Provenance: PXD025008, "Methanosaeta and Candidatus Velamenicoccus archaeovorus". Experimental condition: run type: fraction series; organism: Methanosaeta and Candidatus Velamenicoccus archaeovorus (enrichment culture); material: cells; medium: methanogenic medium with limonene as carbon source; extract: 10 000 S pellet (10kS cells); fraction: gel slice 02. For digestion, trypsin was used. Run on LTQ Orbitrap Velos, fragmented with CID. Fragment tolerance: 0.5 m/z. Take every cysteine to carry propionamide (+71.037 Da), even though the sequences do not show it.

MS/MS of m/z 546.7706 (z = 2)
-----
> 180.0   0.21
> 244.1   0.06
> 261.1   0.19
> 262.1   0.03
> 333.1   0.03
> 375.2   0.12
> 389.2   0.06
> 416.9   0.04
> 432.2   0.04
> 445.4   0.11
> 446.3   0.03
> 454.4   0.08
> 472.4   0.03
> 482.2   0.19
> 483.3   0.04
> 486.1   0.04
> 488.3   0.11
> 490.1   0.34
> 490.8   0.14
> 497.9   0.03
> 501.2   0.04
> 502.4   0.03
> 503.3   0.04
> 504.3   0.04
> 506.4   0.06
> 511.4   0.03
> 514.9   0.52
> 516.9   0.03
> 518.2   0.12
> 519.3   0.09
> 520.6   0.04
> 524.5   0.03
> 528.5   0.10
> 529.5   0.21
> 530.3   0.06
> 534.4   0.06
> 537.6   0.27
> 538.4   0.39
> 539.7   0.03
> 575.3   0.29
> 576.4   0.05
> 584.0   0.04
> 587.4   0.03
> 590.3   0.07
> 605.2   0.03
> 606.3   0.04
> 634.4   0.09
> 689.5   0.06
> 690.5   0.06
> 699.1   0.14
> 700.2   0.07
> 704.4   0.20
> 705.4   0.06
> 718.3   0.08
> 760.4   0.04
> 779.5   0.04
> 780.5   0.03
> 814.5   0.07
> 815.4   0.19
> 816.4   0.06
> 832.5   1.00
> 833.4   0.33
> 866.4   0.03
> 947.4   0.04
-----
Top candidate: LM[Oxidation]QESLNNK (99%)
Mods: oxidation on M2 | Formula: C44H77N13O17S | Monoisotopic mass: 1091.5281 Da | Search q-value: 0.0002
Assigned peaks: 375.2 y3 +NNK, 488.3 y4 +L, 575.3 y5 +S, 704.4 y6 +E, 832.5 y7 +Q, 490.1 y8++ +M[Oxidation], 389.2 b3 +LM[Oxidation]Q, 518.2 b4 +E, 605.2 b5 +S, 718.3 b6 +L, 501.2 b4-NH3, 261.1 b2 or y2, 815.4 y7-NH3 or b7-NH3, 537.6 prec-H2O++, 576.4 y5 M+1, 705.4 y6 M+1, 833.4 y7 M+1